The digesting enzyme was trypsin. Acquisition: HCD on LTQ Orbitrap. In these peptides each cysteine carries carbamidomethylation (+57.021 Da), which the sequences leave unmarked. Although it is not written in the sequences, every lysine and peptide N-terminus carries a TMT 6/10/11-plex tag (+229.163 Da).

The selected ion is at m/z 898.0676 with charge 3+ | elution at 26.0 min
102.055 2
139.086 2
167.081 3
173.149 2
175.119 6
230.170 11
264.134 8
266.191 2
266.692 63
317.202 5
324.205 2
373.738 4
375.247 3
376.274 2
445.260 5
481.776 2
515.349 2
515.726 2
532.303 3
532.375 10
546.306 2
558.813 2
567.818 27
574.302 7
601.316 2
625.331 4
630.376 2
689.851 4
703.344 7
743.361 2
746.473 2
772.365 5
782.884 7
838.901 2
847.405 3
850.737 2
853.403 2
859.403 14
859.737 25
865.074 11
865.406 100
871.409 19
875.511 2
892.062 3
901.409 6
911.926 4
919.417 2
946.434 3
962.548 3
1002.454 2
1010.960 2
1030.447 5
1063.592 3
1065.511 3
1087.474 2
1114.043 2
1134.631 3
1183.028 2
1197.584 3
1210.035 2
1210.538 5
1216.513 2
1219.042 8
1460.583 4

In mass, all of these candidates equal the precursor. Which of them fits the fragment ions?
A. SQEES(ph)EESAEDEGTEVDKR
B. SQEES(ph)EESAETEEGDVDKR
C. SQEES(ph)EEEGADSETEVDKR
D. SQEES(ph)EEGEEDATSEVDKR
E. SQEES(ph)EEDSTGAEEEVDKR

D
Matched b and y ion counts: 14 for A, 13 for B, 15 for C, 22 for D and 14 for E.

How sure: high, 99%
Fragment assignments:
* 102.055 = immonium E
* 175.119 = y(1)
* 230.170 = whole tag
* 266.692 = y(2)++
* 317.202 = b(1)
* 324.205 = y(3)++
* 373.738 = y(4)++
* 445.260 = b(2)
* 481.776 = y(6)++
* 515.349 = y(2)-NH3
* 532.303 = y(7)++
* 532.375 = y(2)
* 546.306 = a(3)
* 558.813 = y(8)-H2O++
* 567.818 = y(8)++
* 574.302 = b(3)
* 625.331 = y(9)++
* 630.376 = y(3)-NH3
* 689.851 = y(10)++
* 703.344 = b(4)
* 746.473 = y(4)
* 772.365 = b(5)-H3PO4
* 782.884 = y(12)++
* 847.405 = y(13)++
* 865.406 = prec-H3PO4+++
* 875.511 = y(5)
* 892.062 = prec-H2O+++
* 901.409 = b(6)-H3PO4
* 911.926 = y(14)++
* 946.434 = y(15)-H3PO4++
* 962.548 = y(6)
* 1010.960 = y(16)-H3PO4++
* 1030.447 = b(7)-H3PO4
* 1063.592 = y(7)
* 1087.474 = b(8)-H3PO4
* 1134.631 = y(8)
* 1216.513 = b(9)-H3PO4
* 1460.583 = b(11)-H3PO4